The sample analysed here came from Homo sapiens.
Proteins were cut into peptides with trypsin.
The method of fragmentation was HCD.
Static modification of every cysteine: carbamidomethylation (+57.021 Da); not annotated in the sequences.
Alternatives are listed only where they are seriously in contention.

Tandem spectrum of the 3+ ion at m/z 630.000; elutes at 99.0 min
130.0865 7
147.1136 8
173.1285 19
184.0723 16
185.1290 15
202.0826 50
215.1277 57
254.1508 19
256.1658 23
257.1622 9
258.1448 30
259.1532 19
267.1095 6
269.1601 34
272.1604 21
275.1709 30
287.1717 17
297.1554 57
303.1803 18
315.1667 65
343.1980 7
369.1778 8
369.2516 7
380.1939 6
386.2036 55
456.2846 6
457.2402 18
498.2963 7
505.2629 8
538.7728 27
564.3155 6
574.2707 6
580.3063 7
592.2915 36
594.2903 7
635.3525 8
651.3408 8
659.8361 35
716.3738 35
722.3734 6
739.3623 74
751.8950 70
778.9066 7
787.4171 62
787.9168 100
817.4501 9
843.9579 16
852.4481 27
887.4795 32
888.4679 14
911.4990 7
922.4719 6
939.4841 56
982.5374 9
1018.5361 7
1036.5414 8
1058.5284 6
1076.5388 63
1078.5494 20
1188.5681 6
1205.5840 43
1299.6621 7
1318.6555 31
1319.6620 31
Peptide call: [Carbamyl]-ASLAAILEHSLFSTEQK (99%)
Mods: carbamylation on the N-terminus
Formula: C83H134N22O28
Intensity explained: 82%
Protein match: MORC family CW-type zinc finger protein 3 (MORC3, Q14149)
Location: 164-180
Protein's organism: Homo sapiens
Neutral mass: 1886.978 Da
Residues the ladder does not order: T14-E15
Ion assignments:
  130.0865 y1-NH3
  147.1136 y1
  184.0723 b2-H2O
  185.1290 internal LA
  202.0826 b2
  254.1508 internal SLA-H2O
  256.1658 internal LAA
  257.1622 y2-H2O
  258.1448 y2-NH3
  267.1095 internal EH
  272.1604 internal SLA
  275.1709 y2
  287.1717 a3
  297.1554 b3-H2O
  315.1667 b3
  343.1980 internal SLAA
  369.2516 internal LAAI
  380.1939 internal LEH
  386.2036 b4
  457.2402 b5
  505.2629 y4
  538.7728 y9²⁺
  592.2915 y5
  594.2903 y10-H2O²⁺
  659.8361 y11²⁺
  716.3738 y12²⁺
  739.3623 y6
  751.8950 y13²⁺
  778.9066 y14-NH3²⁺
  787.4171 y14²⁺
  787.9168 y14²⁺ isotope
  843.9579 y15²⁺
  852.4481 y7
  887.4795 y16²⁺
  939.4841 y8
  1018.5361 b10-H2O
  1036.5414 b10
  1058.5284 y9-H2O
  1076.5388 y9
  1188.5681 y10-NH3
  1205.5840 y10
  1318.6555 y11
  1319.6620 y11 isotope